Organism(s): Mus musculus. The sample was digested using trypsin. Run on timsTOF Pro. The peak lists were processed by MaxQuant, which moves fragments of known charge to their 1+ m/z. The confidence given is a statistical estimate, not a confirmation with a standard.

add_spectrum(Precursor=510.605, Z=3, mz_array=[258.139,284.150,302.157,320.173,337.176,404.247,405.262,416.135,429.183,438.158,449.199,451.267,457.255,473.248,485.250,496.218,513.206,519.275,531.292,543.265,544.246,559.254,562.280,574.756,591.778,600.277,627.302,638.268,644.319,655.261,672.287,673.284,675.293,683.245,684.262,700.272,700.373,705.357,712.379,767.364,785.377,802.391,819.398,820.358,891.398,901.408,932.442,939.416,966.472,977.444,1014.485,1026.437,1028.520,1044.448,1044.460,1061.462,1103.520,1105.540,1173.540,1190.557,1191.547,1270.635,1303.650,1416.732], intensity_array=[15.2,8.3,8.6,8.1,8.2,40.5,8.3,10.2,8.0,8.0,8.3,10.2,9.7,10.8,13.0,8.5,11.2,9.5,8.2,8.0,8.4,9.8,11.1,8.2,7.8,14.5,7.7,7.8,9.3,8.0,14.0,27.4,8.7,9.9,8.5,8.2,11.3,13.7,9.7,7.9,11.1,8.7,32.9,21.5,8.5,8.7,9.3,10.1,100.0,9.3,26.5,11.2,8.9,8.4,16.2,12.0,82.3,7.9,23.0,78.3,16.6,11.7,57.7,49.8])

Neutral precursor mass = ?
Mass (neutral) 1528.793 Da, computed as (m/z − 1.00728) × 3.

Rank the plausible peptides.
ILLSHFNWDKEK [0.99]

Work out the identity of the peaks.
{"404.247": "y3", "451.267": "int(LLSH)", "485.250": "int(LSHF)", "519.275": "y4", "543.265": "y8-H2O++", "559.254": "int(WDKE)", "705.357": "y5", "819.398": "y6", "966.472": "y7", "1103.520": "y8", "1173.540": "y9-NH3", "1190.557": "y9", "1303.650": "y10", "1416.732": "y11"}

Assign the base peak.
You are looking at y7 at m/z 966.472, which corresponds to the last 7 residues (FNWDKEK), charge 1+.